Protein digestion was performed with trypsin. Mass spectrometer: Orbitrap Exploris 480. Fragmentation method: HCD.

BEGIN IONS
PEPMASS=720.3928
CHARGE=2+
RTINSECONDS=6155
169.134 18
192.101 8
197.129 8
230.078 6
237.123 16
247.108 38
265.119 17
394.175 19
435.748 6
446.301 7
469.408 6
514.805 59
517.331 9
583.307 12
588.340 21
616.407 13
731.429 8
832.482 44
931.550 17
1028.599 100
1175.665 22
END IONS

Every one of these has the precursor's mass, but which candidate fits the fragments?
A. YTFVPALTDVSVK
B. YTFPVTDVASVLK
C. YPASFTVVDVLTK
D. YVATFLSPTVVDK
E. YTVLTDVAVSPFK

B, YTFPVTDVASVLK. Matching the b and y ions to the spectrum gives 6 for A, 11 for B, 0 for C, 0 for D and 3 for E.

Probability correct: 99%
Interpreted peaks: 446.301 is y4, 517.331 is y5 +A, 616.407 is y6 +V, 731.429 is y7 +D, 832.482 is y8 +T, 931.550 is y9 +V, 1028.599 is y10 +P, 514.805 is y10++, 1175.665 is y11 +F, 588.340 is y11++, 265.119 is b2 +YT, 247.108 is b2-H2O, 394.175 is b3-H2O, 237.123 is a2, 169.134 is int(PV-CO), 197.129 is int(PV), 583.307 is int(PVTDVA)